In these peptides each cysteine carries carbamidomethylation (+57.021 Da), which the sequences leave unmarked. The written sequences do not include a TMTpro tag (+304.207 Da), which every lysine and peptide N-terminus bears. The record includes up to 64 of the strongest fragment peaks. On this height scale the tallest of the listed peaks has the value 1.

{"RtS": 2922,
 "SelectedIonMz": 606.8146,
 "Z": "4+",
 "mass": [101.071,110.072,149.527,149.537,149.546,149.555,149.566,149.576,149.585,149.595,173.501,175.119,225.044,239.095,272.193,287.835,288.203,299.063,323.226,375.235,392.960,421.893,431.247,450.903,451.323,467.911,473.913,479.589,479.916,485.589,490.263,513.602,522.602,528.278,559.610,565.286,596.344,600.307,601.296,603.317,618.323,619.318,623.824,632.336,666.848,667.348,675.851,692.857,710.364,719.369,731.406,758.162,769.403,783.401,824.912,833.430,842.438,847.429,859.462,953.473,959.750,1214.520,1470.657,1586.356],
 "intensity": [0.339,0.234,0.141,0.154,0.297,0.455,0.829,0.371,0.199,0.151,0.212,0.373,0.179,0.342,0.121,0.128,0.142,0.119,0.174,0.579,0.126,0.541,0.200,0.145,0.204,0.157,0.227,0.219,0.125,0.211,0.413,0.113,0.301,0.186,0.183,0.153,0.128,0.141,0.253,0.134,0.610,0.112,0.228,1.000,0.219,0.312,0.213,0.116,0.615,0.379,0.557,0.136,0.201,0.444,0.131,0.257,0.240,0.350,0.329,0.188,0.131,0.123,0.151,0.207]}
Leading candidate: RREDSLSDSSQQLQDSLR
ID confidence: very strong, 99%
Also possible: none found
Precursor mass error: -1.3 ppm
Matched intensity: 55%
Organism: Mus musculus
Measured neutral mass: 2423.229 Da
Residues whose order the peaks leave open: R1-D4, S5-D8
Peak assignments: 101.071 (immonium Q), 175.119 (y1), 287.835 (b4+++), 288.203 (y2), 375.235 (y3), 421.893 (b8+++), 431.247 (b4++), 450.903 (b9+++), 479.916 (b10+++), 490.263 (y4), 522.602 (b11+++), 565.286 (b12+++), 600.307 (y5-H2O), 601.296 (y5-NH3), 618.323 (y5), 623.824 (b8-NH3++), 632.336 (b8++), 666.848 (b9-H2O++), 667.348 (b9-H2O++ isotope), 675.851 (b9++), 710.364 (b10-H2O++), 719.369 (b10++), 731.406 (y6), 783.401 (b11++), 842.438 (y7-NH3), 847.429 (b12++), 859.462 (y7)

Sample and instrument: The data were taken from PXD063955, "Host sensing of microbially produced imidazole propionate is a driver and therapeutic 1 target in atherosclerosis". The origin of the sample is Mus musculus. enzyme=trypsin. Data were collected with HCD fragmentation on Orbitrap Fusion.